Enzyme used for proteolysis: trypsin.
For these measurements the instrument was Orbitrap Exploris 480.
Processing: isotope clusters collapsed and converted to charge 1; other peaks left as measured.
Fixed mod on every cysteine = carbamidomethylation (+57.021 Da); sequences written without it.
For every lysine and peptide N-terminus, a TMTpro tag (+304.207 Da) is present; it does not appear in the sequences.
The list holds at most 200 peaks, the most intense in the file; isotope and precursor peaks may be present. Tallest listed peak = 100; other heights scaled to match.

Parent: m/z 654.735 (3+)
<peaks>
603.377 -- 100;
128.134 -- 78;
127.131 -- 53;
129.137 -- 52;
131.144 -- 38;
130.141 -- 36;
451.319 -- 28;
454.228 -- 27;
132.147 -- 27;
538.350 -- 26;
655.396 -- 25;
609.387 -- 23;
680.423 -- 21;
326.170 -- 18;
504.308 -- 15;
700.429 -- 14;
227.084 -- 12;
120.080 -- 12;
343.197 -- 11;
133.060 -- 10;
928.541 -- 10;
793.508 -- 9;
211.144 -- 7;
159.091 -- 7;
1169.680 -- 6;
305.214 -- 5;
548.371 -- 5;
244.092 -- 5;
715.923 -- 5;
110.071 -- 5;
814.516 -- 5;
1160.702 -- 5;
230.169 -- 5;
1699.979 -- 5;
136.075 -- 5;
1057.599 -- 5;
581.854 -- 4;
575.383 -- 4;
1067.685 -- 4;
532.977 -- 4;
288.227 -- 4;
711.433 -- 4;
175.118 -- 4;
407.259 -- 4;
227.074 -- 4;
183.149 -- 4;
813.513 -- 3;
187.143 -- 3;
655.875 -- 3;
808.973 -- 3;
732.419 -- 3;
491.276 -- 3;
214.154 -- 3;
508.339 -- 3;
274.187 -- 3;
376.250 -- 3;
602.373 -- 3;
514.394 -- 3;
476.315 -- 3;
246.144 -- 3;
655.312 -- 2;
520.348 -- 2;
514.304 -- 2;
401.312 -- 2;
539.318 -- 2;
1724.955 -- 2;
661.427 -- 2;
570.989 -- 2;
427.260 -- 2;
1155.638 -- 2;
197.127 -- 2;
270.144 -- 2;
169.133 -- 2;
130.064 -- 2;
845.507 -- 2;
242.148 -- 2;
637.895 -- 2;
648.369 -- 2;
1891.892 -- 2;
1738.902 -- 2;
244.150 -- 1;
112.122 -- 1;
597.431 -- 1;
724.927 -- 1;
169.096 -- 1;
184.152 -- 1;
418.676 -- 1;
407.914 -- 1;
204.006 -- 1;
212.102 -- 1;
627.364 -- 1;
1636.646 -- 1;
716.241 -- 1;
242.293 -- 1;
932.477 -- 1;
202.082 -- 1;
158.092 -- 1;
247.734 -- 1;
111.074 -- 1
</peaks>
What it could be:
1) AGAVPIDQLLAASK | firm
Modifications: only the fixed ones
Calculated mass: 1961.1807 Da
Matched intensity: 74%
Bonds covered: 11 of 13
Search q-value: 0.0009
Annotated peaks:
ion	m/z
reporter	127.131
reporter	128.134
reporter	129.137
reporter	130.141
reporter	131.144
reporter	132.147
internal VP-CO	169.133
internal PI-CO	183.149
internal VP	197.127
internal PI	211.144
internal QL-CO	214.154
internal QL	242.148
internal DQ	244.092
intact tag	305.214
internal PID	326.170
internal LAAS	343.197
b1	376.250
y1	451.319
internal PIDQ	454.228
a3	476.315
b3	504.308
y2	538.350
a4	575.383
b4	603.377
y3	609.387
y4	680.423
b5	700.429
y5	793.508
b6	813.513
b7	928.541
b9	1169.680